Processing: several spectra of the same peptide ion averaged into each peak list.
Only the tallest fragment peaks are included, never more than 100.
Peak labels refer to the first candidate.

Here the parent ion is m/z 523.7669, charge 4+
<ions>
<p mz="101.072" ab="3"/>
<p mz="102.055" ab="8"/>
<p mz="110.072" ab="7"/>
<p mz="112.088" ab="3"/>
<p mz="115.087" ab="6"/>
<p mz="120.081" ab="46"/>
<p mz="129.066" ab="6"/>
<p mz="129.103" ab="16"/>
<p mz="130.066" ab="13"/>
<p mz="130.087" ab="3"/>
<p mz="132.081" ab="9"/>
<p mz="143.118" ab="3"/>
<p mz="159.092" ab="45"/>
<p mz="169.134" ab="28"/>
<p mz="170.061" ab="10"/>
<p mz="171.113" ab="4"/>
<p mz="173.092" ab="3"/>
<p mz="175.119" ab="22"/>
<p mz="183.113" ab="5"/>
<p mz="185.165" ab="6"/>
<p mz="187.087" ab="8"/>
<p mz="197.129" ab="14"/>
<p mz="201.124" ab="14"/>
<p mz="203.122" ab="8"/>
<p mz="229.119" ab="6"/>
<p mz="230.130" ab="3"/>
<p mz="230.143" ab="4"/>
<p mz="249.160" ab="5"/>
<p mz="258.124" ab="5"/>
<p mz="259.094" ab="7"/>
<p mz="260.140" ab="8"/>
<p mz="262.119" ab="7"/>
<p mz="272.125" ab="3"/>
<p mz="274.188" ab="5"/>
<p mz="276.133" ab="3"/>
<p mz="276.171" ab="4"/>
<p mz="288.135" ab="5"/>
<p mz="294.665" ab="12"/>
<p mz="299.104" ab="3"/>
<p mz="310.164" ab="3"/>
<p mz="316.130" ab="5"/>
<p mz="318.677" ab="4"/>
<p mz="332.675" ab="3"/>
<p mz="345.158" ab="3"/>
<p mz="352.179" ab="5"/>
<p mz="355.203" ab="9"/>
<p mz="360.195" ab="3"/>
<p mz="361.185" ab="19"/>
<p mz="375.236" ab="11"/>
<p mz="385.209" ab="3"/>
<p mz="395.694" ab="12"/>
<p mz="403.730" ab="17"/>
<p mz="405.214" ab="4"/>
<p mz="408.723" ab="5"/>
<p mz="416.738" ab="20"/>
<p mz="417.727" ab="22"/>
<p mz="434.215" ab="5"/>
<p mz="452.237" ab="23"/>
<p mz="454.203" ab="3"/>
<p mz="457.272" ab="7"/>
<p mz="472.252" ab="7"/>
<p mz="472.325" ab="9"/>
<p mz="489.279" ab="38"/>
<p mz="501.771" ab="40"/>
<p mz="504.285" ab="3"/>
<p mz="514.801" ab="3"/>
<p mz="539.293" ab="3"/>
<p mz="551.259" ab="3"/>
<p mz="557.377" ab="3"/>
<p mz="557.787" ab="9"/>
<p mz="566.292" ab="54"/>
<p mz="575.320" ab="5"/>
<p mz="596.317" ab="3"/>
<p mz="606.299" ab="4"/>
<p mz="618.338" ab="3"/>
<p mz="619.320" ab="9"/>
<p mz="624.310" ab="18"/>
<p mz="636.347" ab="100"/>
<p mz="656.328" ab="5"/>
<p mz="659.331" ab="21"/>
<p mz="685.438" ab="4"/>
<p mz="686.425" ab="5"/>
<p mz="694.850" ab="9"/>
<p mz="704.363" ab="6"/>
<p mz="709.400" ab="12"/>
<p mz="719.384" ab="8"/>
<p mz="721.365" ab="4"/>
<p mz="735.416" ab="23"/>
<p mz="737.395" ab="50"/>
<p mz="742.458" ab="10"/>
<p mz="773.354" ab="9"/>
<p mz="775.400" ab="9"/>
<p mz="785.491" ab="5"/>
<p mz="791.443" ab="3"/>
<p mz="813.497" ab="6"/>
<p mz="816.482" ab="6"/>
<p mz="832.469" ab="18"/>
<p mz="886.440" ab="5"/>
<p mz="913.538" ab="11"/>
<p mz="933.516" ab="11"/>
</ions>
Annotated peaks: 175.119 -> y1 +R, 230.143 -> y3^2+ +QR, 294.665 -> y4^2+ +E, 352.179 -> y5^2+ +D, 395.694 -> y6^2+ +S, 452.237 -> y7^2+ +L, 501.771 -> y8^2+ +V, 566.292 -> y9^2+ +E, 659.331 -> y10^2+ +W, 694.850 -> y11^2+ +A, 606.299 -> y15^3+, 276.171 -> b2 +FK, 405.214 -> b3 +E, 504.285 -> b4 +V, 575.320 -> b5 +A, 704.363 -> b6 +E, 775.400 -> b7 +A, 773.354 -> y6-17, 886.440 -> y7-17, 272.125 -> int. AEA, 101.072 -> immonium Q, 102.055 -> immonium E, 112.088 -> immonium R-17, 120.081 -> immonium F, 159.092 -> immonium W
Matches: {"FKEVAEAWEVLSDEQRR": "99%"}
Modifications: none | Calculated mass: 2091.0385 Da | Share of listed intensity explained: 33% | Bond coverage: 14 of 16 | Protein match: Curved DNA-binding protein (cbpA, P36659) | Residues the ladder does not order: F1-K2, Q15-R16

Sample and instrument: The sample material stems from Escherichia coli. Note that fragmentation was by HCD.